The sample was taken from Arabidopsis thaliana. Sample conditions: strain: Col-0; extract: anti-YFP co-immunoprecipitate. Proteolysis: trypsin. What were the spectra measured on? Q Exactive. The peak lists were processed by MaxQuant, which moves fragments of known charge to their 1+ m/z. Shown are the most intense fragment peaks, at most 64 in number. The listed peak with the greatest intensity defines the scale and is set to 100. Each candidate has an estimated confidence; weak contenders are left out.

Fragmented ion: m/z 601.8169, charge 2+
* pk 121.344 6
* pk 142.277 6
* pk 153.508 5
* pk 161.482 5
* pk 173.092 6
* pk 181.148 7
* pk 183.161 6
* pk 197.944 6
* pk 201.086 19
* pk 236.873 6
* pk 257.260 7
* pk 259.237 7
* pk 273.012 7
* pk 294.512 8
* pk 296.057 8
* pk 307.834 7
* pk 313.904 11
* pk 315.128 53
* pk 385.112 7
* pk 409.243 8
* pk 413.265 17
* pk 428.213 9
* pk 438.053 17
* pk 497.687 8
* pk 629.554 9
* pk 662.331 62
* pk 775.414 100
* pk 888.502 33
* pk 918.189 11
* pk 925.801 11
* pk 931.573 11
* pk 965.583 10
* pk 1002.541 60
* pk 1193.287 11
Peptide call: AENLLDTLADK (prob. 90%)
Calculated mass: 1201.6190 Da | Error: +0.2 ppm | Matched intensity: 60% | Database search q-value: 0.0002 | Neutral mass: 1201.619 Da
Assignments:
* pk 121.344 6 [none]
* pk 142.277 6 [none]
* pk 153.508 5 [none]
* pk 161.482 5 [none]
* pk 173.092 6 [a(2)]
* pk 181.148 7 [none]
* pk 183.161 6 [none]
* pk 197.944 6 [none]
* pk 201.086 19 [b(2)]
* pk 236.873 6 [none]
* pk 257.260 7 [none]
* pk 259.237 7 [none]
* pk 273.012 7 [none]
* pk 294.512 8 [none]
* pk 296.057 8 [none]
* pk 307.834 7 [none]
* pk 313.904 11 [none]
* pk 315.128 53 [b(3)]
* pk 385.112 7 [none]
* pk 409.243 8 [none]
* pk 413.265 17 [none]
* pk 428.213 9 [b(4)]
* pk 438.053 17 [none]
* pk 497.687 8 [none]
* pk 629.554 9 [none]
* pk 662.331 62 [y(6)]
* pk 775.414 100 [y(7)]
* pk 888.502 33 [y(8)]
* pk 918.189 11 [none]
* pk 925.801 11 [none]
* pk 931.573 11 [none]
* pk 965.583 10 [none]
* pk 1002.541 60 [y(9)]
* pk 1193.287 11 [none]